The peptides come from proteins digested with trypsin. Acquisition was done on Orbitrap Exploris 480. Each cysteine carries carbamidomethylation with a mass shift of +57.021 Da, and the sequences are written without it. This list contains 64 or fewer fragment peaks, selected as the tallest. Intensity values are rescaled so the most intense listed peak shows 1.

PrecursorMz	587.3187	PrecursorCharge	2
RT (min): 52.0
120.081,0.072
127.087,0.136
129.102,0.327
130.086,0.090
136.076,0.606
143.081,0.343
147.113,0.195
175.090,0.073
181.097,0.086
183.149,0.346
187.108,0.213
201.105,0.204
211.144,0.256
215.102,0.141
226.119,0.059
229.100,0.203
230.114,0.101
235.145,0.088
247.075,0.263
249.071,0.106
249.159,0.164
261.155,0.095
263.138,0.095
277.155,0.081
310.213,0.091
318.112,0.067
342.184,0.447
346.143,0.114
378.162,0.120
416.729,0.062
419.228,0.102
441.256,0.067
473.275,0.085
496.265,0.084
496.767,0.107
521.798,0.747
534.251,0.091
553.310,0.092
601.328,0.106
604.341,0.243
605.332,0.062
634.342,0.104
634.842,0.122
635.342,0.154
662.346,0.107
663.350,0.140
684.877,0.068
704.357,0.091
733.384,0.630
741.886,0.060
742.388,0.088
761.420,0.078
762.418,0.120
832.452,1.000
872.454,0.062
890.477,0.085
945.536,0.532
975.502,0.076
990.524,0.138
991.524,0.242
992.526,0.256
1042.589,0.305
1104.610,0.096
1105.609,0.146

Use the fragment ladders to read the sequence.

Charge 2+ and m/z 587.3187 put the neutral mass of the precursor at 1172.623 Da.

Reading the y ions from the C-terminus, with water plus a proton (19.018) as the start:
y1 147.113: +128.095 = K
y(n) 604.341: +457.228 = a gap, left open
y(n) 733.384: +129.043 = E
y(n) 832.452: +99.068 = V
y(n) 945.536: +113.084 = L/I
y(n) 1042.589: +97.053 = P
Step from the last y ion to MH+: 131.04 = M

b series, read from the N-terminus, starting from a proton (1.007):
b2 229.100: +228.093 = a mass that would fit D + L/I, or E + V, or M + P, or N + N
b3 342.184: +113.084 = L/I
b4 441.256: +99.072 = V

These steps get as far as MPLVE<gap 457.228>K, leaving the gaps open. Any L could be I.

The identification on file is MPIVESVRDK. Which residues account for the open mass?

457.228: SVRD, 457.228 by calculation
Whole peptide: calculated 1172.622 Da, measured 1172.623.

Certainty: very high
Annotation:
147.113 → y1
604.341 → y5
733.384 → y6
832.452 → y7
416.729 → y7^2
945.536 → y8
473.275 → y8^2
1042.589 → y9
521.798 → y9^2
229.100 → b2
342.184 → b3
441.256 → b4
129.102 → y1-H2O
130.086 → y1-NH3
201.105 → a2
183.149 → internal-PI-CO
187.108 → internal-SV
211.144 → internal-PI
310.213 → internal-PIV